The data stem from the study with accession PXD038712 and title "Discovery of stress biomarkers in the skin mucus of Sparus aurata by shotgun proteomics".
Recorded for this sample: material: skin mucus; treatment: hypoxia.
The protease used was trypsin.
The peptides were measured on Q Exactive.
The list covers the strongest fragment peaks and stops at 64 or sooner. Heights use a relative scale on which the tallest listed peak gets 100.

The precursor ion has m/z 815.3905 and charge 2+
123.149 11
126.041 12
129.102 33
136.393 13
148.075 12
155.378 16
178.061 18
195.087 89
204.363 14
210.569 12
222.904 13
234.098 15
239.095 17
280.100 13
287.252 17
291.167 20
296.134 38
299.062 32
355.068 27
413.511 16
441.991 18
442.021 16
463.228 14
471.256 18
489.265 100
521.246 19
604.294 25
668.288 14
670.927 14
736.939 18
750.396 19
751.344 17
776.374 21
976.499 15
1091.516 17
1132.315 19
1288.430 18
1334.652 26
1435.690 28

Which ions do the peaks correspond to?
y3 +GSK	291.167
y5 +PT	489.265
y6 +D	604.294
y8 +AT	776.374
y10 +TV	976.499
y11 +D	1091.516
y14 +GSV	1334.652
y15 +T	1435.690
b2 +GH	195.087
b3 +T	296.134
b10^2	463.228
y1-H2O	129.102
y5-H2O	471.256
b6-H2O	521.246

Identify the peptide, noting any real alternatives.
* GHTGSVDTVATDPTGSK, probability 0.99

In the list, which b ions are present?
b2, b3 and b10.